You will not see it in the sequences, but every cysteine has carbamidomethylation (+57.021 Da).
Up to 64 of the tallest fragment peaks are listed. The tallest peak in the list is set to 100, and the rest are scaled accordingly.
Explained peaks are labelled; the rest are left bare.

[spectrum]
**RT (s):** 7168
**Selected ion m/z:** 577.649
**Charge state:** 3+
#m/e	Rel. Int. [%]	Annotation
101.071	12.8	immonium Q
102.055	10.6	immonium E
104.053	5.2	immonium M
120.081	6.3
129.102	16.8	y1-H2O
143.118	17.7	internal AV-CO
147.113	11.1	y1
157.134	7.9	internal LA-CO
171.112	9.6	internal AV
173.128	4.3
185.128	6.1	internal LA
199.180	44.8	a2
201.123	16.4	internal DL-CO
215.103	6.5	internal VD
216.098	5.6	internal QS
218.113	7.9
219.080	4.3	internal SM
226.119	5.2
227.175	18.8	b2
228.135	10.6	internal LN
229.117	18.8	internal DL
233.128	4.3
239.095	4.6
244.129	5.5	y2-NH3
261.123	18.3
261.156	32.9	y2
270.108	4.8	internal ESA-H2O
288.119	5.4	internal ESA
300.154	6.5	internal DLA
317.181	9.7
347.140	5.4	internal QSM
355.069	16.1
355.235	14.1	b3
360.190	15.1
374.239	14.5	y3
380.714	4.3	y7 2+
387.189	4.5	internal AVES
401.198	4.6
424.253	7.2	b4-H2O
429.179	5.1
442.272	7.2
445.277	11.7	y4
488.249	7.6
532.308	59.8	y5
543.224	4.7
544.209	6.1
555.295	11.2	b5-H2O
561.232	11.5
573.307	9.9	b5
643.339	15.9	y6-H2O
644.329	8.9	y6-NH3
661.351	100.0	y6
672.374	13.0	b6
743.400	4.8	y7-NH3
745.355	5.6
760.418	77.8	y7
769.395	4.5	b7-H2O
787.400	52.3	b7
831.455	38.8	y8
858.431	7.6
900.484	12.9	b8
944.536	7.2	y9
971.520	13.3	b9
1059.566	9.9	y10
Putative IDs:
1. LIQSMVDLAVESALNK | confident
Chemical formula: C75H131N19O25S
Intensity explained: 84%
Bonds covered: 13 of 15
Residues whose order the peaks leave open: S4-M5

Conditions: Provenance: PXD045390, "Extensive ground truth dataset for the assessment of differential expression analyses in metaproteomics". The protease used was trypsin. The measurements used Orbitrap Exploris 480 as the mass spectrometer and HCD for fragmentation.